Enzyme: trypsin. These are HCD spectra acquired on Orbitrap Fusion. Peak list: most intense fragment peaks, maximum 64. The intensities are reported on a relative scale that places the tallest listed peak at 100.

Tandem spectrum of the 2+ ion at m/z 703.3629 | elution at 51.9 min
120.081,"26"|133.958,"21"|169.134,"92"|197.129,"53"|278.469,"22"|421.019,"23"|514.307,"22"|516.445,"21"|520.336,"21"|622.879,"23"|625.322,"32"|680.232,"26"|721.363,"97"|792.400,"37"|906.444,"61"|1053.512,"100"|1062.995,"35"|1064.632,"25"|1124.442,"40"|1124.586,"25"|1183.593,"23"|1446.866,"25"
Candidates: {"GVPVFNAPFSNTR": "strong"}
Modified residues: none; Elemental formula: C64H96N18O18; Precursor error: -2.7 ppm; Matched intensity: 59%; Bonds covered: 5 of 12; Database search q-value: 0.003; Observed mass: 1404.711 Da; Order not fixed by the main ion series: G1-V2, P3-V4, P8-R13
Annotation: 120.081 [imm(F)], 169.134 [internal VP-CO], 197.129 [internal VP], 625.322 [y(11)++], 721.363 [y(6)], 792.400 [y(7)], 906.444 [y(8)], 1053.512 [y(9)]